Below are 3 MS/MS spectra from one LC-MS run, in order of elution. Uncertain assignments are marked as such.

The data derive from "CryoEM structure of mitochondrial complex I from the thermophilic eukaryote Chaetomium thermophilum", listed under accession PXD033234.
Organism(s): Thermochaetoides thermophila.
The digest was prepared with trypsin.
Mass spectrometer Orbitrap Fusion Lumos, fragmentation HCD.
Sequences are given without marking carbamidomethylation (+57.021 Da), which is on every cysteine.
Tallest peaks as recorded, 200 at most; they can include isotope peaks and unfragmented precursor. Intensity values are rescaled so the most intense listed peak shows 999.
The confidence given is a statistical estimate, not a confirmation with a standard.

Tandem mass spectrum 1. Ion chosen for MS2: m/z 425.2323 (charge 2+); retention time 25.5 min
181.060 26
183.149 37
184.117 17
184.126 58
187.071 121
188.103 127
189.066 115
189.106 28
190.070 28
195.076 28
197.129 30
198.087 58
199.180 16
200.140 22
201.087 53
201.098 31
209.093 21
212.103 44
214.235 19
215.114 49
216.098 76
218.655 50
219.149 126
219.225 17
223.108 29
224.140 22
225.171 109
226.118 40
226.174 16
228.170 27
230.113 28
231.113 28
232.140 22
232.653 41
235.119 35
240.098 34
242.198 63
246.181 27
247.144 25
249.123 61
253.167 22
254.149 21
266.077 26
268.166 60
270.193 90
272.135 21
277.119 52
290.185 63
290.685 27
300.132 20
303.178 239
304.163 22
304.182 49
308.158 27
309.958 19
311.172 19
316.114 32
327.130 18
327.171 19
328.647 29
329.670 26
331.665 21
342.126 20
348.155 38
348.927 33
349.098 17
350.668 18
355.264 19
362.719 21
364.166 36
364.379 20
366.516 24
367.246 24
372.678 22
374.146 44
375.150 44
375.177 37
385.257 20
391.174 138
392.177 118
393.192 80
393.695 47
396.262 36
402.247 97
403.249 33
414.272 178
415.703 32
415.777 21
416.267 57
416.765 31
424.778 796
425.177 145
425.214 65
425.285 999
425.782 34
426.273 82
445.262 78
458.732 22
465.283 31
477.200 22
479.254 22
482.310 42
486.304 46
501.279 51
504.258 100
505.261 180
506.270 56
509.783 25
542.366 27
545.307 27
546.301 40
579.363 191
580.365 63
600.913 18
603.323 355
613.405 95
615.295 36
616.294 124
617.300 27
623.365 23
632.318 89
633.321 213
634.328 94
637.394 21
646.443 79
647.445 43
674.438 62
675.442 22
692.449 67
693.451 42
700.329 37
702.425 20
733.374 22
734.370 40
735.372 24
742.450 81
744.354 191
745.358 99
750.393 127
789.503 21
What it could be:
#1 VFGSAVNR (moderate)
What each peak is: a2 (219.149); b2 (247.144); y2-NH3 (272.135); b3 (304.163); y5 (546.301); y6 (603.323); y7-NH3 (733.374); y7 (750.393)

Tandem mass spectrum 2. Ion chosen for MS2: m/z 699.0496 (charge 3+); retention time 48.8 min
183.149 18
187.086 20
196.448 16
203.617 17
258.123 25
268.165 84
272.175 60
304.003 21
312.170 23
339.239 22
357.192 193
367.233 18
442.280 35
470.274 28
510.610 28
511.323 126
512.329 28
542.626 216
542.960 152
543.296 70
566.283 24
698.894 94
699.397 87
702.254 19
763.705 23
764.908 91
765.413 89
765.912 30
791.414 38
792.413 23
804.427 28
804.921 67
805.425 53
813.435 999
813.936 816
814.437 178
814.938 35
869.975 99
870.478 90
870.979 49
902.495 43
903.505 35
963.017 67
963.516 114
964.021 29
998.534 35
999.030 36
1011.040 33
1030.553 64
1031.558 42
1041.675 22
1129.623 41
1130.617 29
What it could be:
#1 VAWLPPIEELRPFSTPSR (high)
Calculated mass: 2094.1262 Da | Explained intensity: 68% | From protein: Putative VAMP-associated protein (CTHT_0063680, G0SEG6) | Stretches of unproven order: P6-R18
What each peak is: int(AW) (258.123); b3 (357.192); a4 (442.280); b4 (470.274); int(PPIEE) (566.283); y13^2 (764.908); y13^2 M+1 (765.413); y13^2 M+2 (765.912); y14-H2O^2 (804.427); y14-NH3^2 (804.921); y14-NH3^2 M+1 (805.425); y14^2 (813.435); y14^2 M+1 (813.936); y14^2 M+2 (814.437); y14^2 M+3 (814.938); y15^2 (869.975); y15^2 M+1 (870.478); y15^2 M+2 (870.979); y16^2 (963.017); y16^2 M+1 (963.516); y16^2 M+2 (964.021); y17^2 (998.534); y17^2 M+1 (999.030)

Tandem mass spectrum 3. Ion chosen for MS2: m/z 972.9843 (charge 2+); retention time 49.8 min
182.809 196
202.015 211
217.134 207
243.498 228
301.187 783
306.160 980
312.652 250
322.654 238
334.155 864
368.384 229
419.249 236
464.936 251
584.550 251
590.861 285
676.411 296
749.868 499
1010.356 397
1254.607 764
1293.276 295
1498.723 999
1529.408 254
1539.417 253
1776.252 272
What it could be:
#1 WFLPFGGGGPVVDNSNPGK (low)
What each peak is: y3 (301.187); a2 (306.160); b2 (334.155); y16^2 (749.868); y14 (1254.607); y16 (1498.723)